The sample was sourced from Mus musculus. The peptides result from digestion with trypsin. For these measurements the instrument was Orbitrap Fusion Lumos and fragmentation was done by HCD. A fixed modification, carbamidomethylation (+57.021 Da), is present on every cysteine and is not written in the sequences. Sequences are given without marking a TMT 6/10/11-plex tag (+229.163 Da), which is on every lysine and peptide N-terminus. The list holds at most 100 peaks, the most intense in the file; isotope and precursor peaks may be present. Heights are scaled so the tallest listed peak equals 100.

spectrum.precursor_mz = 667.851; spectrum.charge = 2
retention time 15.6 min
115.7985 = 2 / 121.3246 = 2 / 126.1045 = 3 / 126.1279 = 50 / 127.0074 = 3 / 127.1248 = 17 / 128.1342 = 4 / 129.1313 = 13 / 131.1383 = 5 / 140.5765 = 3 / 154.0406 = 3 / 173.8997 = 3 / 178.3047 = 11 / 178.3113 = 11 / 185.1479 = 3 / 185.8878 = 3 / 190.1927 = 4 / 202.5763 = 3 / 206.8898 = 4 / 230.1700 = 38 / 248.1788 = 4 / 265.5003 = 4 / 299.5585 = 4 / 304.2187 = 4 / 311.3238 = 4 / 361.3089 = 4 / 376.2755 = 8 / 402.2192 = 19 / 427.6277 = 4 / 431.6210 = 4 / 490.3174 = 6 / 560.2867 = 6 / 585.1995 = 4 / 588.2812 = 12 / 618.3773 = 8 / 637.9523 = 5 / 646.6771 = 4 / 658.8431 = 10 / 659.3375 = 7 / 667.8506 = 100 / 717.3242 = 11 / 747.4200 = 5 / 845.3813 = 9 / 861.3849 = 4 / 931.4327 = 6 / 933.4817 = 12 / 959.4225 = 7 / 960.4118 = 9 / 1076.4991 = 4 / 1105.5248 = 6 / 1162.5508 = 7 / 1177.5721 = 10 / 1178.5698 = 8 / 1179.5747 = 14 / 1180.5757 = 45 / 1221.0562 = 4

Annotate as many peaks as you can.
y(1) +K = 376.28, y(2) +N = 490.32, y(3) +Q = 618.38, y(4) +E = 747.42, y(6) +GE = 933.48, b(2) +GD = 402.22, b(4) +GE = 588.28, b(5) +E = 717.32, b(6) +Q = 845.38, b(7) +N = 959.42, a(4) = 560.29, a(7) = 931.43, precursor-18^2+ = 658.84, precursor^2+ = 667.85, tag ion = 230.17, tag reporter = 126.13, tag reporter = 127.12, tag reporter = 128.13, tag reporter = 129.13, tag reporter = 131.14

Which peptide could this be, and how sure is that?
* GDGEEQNK: 0.98

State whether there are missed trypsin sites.
No missed cleavages.